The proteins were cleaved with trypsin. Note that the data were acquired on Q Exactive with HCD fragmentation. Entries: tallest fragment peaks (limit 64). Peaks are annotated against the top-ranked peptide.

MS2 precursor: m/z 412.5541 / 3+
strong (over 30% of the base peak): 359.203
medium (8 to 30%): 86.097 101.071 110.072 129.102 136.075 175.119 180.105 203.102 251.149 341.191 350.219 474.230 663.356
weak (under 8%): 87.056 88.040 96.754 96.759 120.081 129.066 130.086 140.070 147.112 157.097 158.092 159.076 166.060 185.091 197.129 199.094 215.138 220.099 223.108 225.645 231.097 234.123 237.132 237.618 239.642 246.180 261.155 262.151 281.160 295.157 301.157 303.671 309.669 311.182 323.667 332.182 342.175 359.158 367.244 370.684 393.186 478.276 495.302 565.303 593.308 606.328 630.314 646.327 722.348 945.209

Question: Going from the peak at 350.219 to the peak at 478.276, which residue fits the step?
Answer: The gap is 128.057, which matches glutamine (Q), residue mass 128.059.

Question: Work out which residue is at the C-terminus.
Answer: Arginine, i.e. R.

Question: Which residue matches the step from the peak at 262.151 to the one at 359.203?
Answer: The step is 97.052; proline (P) has residue mass 97.053 and matches it.

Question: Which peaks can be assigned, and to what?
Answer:
mz,ion
86.097,L/I immonium
88.040,D immonium
101.071,Q immonium
110.072,H immonium
129.102,int(GV-CO)
157.097,int(GV)
158.092,y1-NH3+
175.119,y1+
180.105,y3++
185.091,int(PS)
237.618,y4++
239.642,b4++
251.149,b2+
262.151,y2+
295.157,b5-NH3++
303.671,b5++
323.667,b6-NH3++
332.182,b6++
341.191,y3-H2O+
342.175,y3-NH3+
350.219,b3+
359.203,y3+
370.684,y7-H2O++
474.230,y4+
478.276,b4+
630.314,y6+
646.327,b6-NH3+
663.356,b6+

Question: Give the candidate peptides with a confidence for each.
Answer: IHVQQGVDPSR
Assignment confidence: secure

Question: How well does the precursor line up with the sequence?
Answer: By calculation the m/z is 412.5546, which means an error of -1.1 ppm.

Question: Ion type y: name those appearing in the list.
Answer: y1, y2, y3, y4 and y6.

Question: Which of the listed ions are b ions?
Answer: b2, b3, b4, b5 and b6.